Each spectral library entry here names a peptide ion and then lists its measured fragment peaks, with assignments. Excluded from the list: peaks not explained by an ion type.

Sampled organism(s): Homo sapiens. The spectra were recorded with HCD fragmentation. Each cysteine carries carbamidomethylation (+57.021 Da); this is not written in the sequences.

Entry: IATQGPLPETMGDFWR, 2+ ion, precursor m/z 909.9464
101.071 13 immonium Q
120.081 23 immonium F
155.081 16 int GP
157.133 14 a2
159.092 12 immonium W
173.092 6 int AT
175.119 21 y1
183.149 15 int PL-CO
185.128 33 b2
186.087 7 int QG
199.107 7 int PE-CO
211.144 10 int PL
212.103 11 int TQ-H2O
227.103 11 int PE
230.113 21 int TQ
268.165 17 b3-H2O
283.140 12 int QGP
286.176 7 b3
287.135 9 int TQG
358.173 7 int ATQG
361.195 7 y2
396.226 7 b4-H2O
508.267 33 y3
569.751 13 y9 2+
680.312 14 y5
758.351 6 y13-H2O 2+
811.347 9 y6
912.401 23 y7
1041.432 8 y8
1121.471 6 y9-NH3
1138.498 100 y9
1251.586 6 y10
1348.636 35 y11
1405.655 41 y12
ID confidence: secure

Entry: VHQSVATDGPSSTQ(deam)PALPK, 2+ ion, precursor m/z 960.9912
110.072 9 immonium H
129.103 7 y1-H2O
169.098 5 int PA
226.157 8 y2-H2O
237.135 95 b2
244.167 100 y2
357.251 7 y3
365.195 58 b3
434.216 11 b4-H2O
452.227 16 b4
525.344 64 y5
533.286 39 b5-H2O
551.297 15 b5
622.337 34 b6
838.413 40 b8
951.987 9 precursor-H2O 2+
952.477 25 precursor-NH3 2+
1026.557 9 y10
1083.573 60 y11
1198.598 15 y12
1299.657 28 y13
1370.671 50 y14
1378.621 12 b14-H2O
1396.625 13 b14
1556.796 12 y16
1557.801 15 y16 isotope
1677.829 22 b17
ID confidence: secure

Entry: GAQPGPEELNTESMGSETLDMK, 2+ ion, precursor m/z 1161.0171
101.071 36 a2
104.053 4 immonium M
129.066 15 b2
129.102 11 y1-H2O
130.086 6 y1-NH3
147.113 16 y1
226.118 3 int QP
257.124 14 b3
278.153 28 y2
354.176 11 b4
381.175 11 int PGPE
393.180 15 y3
506.263 3 y4
510.219 9 int PGPEE
607.311 8 y5
623.300 8 int PGPEEL
880.406 16 y8
1023.950 3 y19-H2O 2+
1024.445 8 y19-NH3 2+
1032.956 100 y19 2+
1096.984 6 y20 2+
1098.475 12 y10
1227.517 3 y11
1328.561 3 y12
1329.567 3 y12 isotope
1442.599 9 y13
1555.685 3 y14
2064.910 3 y19
ID confidence: secure